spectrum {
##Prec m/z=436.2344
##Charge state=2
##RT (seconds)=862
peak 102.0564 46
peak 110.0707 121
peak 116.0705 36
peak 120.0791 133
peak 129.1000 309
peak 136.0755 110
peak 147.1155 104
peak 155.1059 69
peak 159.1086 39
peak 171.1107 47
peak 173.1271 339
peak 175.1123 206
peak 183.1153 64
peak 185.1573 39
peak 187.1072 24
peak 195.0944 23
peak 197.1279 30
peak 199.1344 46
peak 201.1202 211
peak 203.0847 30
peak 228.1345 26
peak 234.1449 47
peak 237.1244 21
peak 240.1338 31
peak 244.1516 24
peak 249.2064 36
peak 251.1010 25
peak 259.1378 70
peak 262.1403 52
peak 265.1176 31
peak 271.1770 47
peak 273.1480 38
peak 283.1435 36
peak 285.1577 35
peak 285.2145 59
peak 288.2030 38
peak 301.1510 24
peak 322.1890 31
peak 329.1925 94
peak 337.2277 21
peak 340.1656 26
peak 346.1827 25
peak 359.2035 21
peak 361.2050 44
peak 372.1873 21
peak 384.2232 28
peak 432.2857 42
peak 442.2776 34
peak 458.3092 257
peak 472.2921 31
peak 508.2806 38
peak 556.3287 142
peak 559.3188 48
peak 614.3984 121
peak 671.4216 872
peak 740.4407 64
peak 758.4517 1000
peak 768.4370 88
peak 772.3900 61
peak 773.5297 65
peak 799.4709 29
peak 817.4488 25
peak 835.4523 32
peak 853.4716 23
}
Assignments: 147.1155 = y(1), 262.1403 = y(2), 361.2050 = y(3), 508.2806 = y(4), 772.3900 = y(6), 201.1202 = b(2), 183.1153 = b(2)-H2O, 346.1827 = b(3)-H2O, 173.1271 = a(2), 120.0791 = immonium F, 136.0755 = immonium Y
Rank 1: VTYFVDK
Confidence: 0.90
Not ruled out: none close
Monoisotopic mass: 870.4487 Da | Precursor mass error: +6.3 ppm | Intensity explained: 20% | Backbone bonds with an ion: 6 of 6 | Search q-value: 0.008 | Observed mass: 870.454 Da | Order not shown by the fragments: none

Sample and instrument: Digestion of the proteins employed trypsin.